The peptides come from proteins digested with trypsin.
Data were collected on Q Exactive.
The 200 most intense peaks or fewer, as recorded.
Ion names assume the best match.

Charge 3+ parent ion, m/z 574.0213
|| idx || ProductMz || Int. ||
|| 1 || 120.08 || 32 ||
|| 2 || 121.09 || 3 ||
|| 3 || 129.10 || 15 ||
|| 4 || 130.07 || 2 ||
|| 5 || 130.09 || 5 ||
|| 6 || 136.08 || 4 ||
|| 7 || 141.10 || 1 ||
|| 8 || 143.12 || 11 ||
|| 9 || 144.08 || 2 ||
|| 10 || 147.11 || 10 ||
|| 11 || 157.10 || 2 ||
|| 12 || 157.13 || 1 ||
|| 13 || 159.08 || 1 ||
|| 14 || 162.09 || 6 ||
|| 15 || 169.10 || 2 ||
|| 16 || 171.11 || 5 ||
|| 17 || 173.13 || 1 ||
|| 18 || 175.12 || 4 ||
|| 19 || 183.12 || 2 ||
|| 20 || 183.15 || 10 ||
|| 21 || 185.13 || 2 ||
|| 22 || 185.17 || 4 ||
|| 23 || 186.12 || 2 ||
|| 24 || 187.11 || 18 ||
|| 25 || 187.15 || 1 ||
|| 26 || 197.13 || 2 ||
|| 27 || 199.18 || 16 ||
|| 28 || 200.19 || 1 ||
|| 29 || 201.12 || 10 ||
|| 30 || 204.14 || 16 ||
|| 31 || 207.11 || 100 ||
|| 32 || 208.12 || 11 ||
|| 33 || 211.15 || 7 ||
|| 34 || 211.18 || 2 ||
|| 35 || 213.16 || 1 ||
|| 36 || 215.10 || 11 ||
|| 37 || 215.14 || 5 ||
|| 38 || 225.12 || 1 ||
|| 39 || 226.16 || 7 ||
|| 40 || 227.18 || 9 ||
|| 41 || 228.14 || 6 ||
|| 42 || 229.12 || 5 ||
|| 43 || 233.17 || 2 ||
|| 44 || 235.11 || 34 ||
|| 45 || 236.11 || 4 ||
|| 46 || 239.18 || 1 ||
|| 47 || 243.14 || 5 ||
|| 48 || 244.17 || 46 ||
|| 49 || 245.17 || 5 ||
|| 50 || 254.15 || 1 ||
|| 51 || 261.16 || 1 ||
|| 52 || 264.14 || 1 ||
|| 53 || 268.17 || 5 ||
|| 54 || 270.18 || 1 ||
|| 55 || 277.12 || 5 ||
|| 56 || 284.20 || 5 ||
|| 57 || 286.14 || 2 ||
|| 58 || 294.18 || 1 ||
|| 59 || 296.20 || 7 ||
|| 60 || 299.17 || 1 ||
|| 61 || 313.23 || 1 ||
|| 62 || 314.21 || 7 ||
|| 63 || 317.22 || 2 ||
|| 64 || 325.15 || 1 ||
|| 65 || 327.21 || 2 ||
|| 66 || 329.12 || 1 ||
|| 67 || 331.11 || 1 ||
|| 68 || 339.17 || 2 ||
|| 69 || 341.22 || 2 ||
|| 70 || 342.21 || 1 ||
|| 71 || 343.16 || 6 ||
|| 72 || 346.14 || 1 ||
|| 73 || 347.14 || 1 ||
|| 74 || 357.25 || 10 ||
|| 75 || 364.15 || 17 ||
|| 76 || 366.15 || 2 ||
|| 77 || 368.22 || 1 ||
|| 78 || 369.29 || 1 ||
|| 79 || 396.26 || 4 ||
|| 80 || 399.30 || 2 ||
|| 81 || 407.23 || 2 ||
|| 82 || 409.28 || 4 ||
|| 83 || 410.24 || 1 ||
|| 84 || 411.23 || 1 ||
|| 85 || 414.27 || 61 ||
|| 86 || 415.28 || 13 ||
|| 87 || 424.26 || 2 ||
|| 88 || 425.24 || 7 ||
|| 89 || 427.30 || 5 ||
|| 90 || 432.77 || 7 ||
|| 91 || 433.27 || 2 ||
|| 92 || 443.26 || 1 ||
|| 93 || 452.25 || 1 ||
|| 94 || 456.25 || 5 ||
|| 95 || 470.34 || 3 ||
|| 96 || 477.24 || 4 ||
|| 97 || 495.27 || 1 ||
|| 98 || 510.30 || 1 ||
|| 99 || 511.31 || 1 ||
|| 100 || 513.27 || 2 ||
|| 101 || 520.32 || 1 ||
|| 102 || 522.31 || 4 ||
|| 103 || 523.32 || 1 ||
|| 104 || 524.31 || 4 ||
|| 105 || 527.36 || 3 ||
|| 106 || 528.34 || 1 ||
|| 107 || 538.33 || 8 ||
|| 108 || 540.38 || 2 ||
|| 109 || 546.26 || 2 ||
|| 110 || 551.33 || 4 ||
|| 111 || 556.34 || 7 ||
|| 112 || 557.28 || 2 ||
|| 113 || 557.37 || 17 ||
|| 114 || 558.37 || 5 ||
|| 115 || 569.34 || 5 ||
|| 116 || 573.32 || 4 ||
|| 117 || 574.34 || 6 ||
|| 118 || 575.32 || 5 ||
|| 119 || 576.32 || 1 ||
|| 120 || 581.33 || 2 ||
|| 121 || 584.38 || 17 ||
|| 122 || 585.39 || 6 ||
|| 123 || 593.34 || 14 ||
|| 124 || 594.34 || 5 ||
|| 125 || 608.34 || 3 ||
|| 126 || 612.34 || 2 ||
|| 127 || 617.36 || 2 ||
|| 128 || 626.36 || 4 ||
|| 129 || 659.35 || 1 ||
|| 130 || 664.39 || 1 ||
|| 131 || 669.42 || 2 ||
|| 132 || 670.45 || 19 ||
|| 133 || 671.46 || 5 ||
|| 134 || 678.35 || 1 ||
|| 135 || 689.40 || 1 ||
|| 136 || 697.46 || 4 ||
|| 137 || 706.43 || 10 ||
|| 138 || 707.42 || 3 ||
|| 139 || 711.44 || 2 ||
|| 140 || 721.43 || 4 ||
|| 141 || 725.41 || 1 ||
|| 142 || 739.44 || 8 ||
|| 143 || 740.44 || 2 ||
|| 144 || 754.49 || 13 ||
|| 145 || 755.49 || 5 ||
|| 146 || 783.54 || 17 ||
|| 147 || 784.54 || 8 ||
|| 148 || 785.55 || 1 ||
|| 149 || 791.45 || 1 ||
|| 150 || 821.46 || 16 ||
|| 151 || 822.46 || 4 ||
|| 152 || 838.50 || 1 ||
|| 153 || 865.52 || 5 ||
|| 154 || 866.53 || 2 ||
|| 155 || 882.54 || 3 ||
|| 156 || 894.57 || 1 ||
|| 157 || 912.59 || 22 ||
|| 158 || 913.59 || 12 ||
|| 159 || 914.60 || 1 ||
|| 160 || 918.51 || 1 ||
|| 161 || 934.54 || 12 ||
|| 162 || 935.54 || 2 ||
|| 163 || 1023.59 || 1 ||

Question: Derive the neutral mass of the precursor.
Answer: Subtract 1.00728 from the m/z and multiply the result by 3: 1719.042 Da.

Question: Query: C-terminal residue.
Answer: K (lysine).

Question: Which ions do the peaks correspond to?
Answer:
m/z 414.27: y4+
m/z 187.11: y2-NH3+
m/z 584.38: y6+
m/z 204.14: y2+
m/z 199.18: a2+
m/z 129.10: y1-H2O+
m/z 754.49: y8+
m/z 415.28: y4+ iso1
m/z 147.11: y1+
m/z 227.18: b2+
m/z 739.44: b8+
m/z 228.14: int(GLG)
m/z 585.39: y6+ iso1
m/z 343.16: int(GLGD)
m/z 130.09: y1-NH3+
m/z 865.52: y9-NH3+
m/z 268.17: int(GIP)
m/z 284.20: b3+
m/z 755.49: y8+ iso1
m/z 569.34: b6+
m/z 721.43: b8-H2O+
m/z 551.33: b6-H2O+
m/z 396.26: y4-H2O+
m/z 527.36: y5+
m/z 882.54: y9+
m/z 317.22: y3+
m/z 186.12: y2-H2O+
m/z 286.14: int(LGD)
m/z 341.22: int(LGLG)
m/z 711.44: a8+
m/z 838.50: b9+
m/z 1023.59: b11+
m/z 511.31: y11-NH3++
m/z 200.19: a2+ iso1
m/z 299.17: int(QGI)
m/z 270.18: int(LGV)

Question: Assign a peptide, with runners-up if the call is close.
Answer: ILGLGDLGVQGIGIPIGK, 98%

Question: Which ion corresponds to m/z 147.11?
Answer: The signal at m/z 147.11 is annotated y1+: the last residue (K), charge 1+.